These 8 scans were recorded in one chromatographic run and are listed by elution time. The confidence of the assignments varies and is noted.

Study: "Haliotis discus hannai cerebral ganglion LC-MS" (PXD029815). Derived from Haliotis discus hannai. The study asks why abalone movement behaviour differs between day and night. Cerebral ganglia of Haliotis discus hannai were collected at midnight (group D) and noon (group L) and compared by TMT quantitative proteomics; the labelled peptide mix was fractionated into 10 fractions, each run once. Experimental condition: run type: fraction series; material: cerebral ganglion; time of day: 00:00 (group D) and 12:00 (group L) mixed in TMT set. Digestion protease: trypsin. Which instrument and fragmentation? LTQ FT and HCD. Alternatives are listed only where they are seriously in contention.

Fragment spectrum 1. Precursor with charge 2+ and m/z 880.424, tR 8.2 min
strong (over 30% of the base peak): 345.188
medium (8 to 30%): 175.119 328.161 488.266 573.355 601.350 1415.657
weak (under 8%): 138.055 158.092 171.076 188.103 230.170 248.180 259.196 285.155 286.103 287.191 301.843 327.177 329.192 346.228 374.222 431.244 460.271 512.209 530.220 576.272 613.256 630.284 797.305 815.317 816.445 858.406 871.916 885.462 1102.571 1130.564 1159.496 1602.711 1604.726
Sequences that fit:
#1 (tmt)-GSGGIP(ox)GNSGTP(ox)GDP(ox)GR [0.70]
#2 other [0.30]
Peak assignments:
y1: 175.119
y3: 345.188
y6: 630.284
y12: 1159.496
b1: 287.191
b2: 374.222
b3: 431.244
b4: 488.266
b5: 601.350
b8: 885.462
b11: 1130.564
b14: 1415.657
y1-17: 158.092
y3-18: 327.177
y3-17: 328.161
y6-17: 613.256
a1: 259.196
a2: 346.228
a4: 460.271
a5: 573.355
a11: 1102.571
precursor-17(2+): 871.916
P(ox)G internal: 171.076
P(ox)GD internal: 286.103
P(ox)GNSGT internal: 530.220
cleaved tag: 230.170

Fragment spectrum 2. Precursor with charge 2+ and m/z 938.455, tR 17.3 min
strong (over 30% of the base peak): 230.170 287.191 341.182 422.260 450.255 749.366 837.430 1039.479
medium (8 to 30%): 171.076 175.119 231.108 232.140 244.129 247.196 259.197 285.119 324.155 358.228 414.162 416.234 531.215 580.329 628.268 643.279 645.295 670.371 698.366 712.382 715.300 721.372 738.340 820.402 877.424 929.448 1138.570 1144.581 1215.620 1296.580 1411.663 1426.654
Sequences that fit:
#1 (tmt)-GYP(ox)GEAGP(ox)IGAP(ox)GNEGR [0.75]
#2 other [0.25]
Peak assignments:
y1: 175.119
y2: 232.140
y6: 645.295
y15: 1426.654
b1: 287.191
b2: 450.255
b5: 749.366
b6: 820.402
b7: 877.424
y6-17: 628.268
y11-17: 1039.479
y14-17: 1296.580
a1: 259.197
a2: 422.260
a5: 721.372
precursor-18(2+): 929.448
P(ox)G internal: 171.076
P(ox)GN internal: 285.119
GP(ox)IG internal: 341.182
P(ox)GNE internal: 414.162
cleaved tag: 230.170

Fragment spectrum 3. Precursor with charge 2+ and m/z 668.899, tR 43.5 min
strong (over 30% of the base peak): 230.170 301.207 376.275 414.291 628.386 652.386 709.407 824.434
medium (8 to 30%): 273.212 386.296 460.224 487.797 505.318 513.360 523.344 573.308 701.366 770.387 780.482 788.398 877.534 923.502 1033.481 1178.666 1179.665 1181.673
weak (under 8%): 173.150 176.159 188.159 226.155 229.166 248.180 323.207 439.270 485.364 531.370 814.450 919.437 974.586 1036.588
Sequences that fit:
#1 (tmt)-AIVN(deam)GEFK(tmt) [0.99]
Source protein: Thioredoxin peroxidase (TPX2, A0A4Y5UXY5); Position in protein: 20-27
Peak assignments:
y1: 376.275
y2: 523.344
y3: 652.386
y4: 709.407
y5: 824.434
y6: 923.502
y7: 1036.588
b1: 301.207
b2: 414.291
b3: 513.360
b4: 628.386
b6: 814.450
a1: 273.212
a2: 386.296
a3: 485.364
cleaved tag: 230.170

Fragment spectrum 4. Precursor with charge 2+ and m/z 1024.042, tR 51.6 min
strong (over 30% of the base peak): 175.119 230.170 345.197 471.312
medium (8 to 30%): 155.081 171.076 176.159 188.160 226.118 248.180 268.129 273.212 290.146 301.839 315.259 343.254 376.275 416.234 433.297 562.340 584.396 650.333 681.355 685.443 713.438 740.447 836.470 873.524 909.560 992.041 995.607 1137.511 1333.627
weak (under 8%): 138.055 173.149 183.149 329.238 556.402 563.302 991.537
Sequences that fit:
#1 (tmt)-LQLEPVPGIHAC(cam)PDDR selected as M+1 [0.85]
#2 other [0.15]
Source protein: Ubiquitin-conjugating enzyme E2 (UBE2, A0A0H4PMP3); Position in protein: 16-31
Peak assignments:
y1: 175.119
y2: 290.146
y10: 1137.511
y12: 1333.627
b1: 343.254
b2: 471.312
b3: 584.396
b4: 713.438
b6: 909.560
a1: 315.259
a3: 556.402
a4: 685.443
cleaved tag: 230.170

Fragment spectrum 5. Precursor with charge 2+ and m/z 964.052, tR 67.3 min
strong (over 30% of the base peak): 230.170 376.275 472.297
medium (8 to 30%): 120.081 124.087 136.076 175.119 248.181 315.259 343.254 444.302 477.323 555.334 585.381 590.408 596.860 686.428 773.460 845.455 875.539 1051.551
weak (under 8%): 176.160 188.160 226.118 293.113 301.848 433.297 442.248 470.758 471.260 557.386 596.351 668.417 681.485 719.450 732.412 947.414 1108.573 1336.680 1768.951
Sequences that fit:
#1 (tmt)-LEITSYDGVEITK(tmt) selected as M+1 [0.99]
Source protein: Hemocyanin type 2 (A0A7R6MNQ8); Position in protein: 3256-3268
Peak assignments:
y1: 376.275
y2: 477.323
y3: 590.408
y4: 719.450
y6: 875.539
b1: 343.254
b2: 472.297
b3: 585.381
b4: 686.428
b5: 773.460
b7: 1051.551
b8: 1108.573
b10: 1336.680
b4-18: 668.417
a1: 315.259
a2: 444.302
a3: 557.386
imm(Y): 136.076
cleaved tag: 230.170

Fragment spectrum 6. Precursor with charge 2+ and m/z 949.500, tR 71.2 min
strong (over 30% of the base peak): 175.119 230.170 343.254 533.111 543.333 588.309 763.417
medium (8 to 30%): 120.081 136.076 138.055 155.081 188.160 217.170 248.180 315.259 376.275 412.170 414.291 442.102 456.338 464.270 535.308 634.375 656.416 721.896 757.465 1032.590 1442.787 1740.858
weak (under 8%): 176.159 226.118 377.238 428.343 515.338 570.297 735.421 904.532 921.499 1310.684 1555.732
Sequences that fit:
#1 (tmt)-LAEITFQYDQVADR [0.99]
Source protein: Paramyosin (A0A286QYA2); Position in protein: 58-71; Termini: one end was not made by the enzyme
Peak assignments:
y1: 175.119
y5: 588.309
y13: 1555.732
b1: 343.254
b2: 414.291
b3: 543.333
b4: 656.416
b5: 757.465
b6: 904.532
b7: 1032.590
b9: 1310.684
y5-18: 570.297
a1: 315.259
a3: 515.338
imm(F): 120.081
imm(Y): 136.076
cleaved tag: 230.170

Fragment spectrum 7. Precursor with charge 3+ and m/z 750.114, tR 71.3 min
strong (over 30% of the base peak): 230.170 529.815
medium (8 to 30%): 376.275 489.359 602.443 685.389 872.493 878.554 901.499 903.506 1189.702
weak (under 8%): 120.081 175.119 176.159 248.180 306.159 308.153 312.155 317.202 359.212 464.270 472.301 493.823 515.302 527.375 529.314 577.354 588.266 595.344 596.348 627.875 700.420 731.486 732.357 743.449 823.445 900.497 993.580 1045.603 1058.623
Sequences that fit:
#1 (tmt)-EGVK(tmt)ADPVDFELLK(tmt) selected as M+1 [0.99]
Source protein: non-specific serine/threonine protein kinase (S6K, A0A8F5XZH4); Position in protein: 3-16
Peak assignments:
y1: 376.275
y2: 489.359
y3: 602.443
y4: 731.486
y5: 878.554
y6: 993.580
y8: 1189.702
b1: 359.212
b3: 515.302
b5(2+): 472.301
b6: 1058.623
b6(2+): 529.815
b8(2+): 627.875
b9(2+): 685.389
b11(2+): 823.445
DPV internal: 312.155
PVDFE internal: 588.266
imm(F): 120.081
cleaved tag: 230.170

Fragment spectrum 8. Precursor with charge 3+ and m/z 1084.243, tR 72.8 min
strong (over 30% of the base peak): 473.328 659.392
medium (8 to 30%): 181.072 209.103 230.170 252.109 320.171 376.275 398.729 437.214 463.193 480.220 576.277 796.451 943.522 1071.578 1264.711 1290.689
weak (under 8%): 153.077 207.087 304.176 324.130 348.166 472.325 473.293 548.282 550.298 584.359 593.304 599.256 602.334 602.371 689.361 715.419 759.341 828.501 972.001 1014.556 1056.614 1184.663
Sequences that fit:
#1 (tmt)-M(ox)GELQSDK(tmt)TAGGFQQIAAFHGEPK(tmt) [0.90]
Source protein: Hemocyanin type 2 (A0A7R6MNQ8); Position in protein: 834-857; Termini: one end was not made by the enzyme
Peak assignments:
y1: 376.275
y2: 473.328
y3: 602.371
y4: 659.392
y5: 796.451
y5(2+): 398.729
y6: 943.522
y7: 1014.556
y3-18: 584.359
HGE internal: 324.130
DK(tmt) internal: 473.293
cleaved tag: 230.170